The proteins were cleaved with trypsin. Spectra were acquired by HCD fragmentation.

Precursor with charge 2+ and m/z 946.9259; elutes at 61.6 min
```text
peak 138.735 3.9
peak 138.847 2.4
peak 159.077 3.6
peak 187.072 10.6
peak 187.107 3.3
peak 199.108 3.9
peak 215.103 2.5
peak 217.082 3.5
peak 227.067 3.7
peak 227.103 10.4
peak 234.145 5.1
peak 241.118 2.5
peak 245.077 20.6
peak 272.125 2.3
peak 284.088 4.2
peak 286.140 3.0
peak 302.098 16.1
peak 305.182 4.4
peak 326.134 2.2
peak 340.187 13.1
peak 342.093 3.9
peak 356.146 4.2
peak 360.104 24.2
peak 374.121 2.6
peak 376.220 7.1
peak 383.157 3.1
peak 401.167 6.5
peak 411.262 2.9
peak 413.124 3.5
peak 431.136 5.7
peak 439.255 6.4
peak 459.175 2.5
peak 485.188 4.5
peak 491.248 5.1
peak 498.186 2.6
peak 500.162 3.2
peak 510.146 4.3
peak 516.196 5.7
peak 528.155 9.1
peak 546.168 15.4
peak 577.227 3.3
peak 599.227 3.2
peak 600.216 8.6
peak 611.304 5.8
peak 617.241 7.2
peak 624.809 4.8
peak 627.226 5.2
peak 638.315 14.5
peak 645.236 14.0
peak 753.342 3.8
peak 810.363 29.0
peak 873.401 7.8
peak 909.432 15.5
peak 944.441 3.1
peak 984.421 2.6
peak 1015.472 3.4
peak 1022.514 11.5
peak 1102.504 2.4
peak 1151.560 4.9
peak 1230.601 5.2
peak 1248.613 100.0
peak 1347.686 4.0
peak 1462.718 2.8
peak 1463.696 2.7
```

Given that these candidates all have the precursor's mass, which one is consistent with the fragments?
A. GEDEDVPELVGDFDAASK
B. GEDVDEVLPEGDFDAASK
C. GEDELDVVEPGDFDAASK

Choice A (GEDEDVPELVGDFDAASK).

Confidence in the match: 99%
Annotated peaks: a2 at 159.08, b2 at 187.07, int DV-CO at 187.11, int PE-CO at 199.11, int DV at 215.10, int ED-CO at 217.08, int ED-H2O at 227.07, int PE at 227.10, y2 at 234.15, int ED at 245.08, int VGD at 272.13, b3-H2O at 284.09, b3 at 302.10, y3 at 305.18, int PEL at 340.19, int DED-H2O at 342.09, int DED at 360.10, int EDE at 374.12, y4 at 376.22, int VPEL at 439.26, int DEDV at 459.18, y5 at 491.25, b5-H2O at 528.16, b5 at 546.17, int PELVGD at 611.30, a6 at 617.24, y12++ at 624.81, b6-H2O at 627.23, y6 at 638.32, b6 at 645.24, y7 at 753.34, y8 at 810.36, y9 at 909.43, b9 at 984.42, y10 at 1022.51, y11 at 1151.56, y12-H2O at 1230.60, y12 at 1248.61, y13 at 1347.69, y14 at 1462.72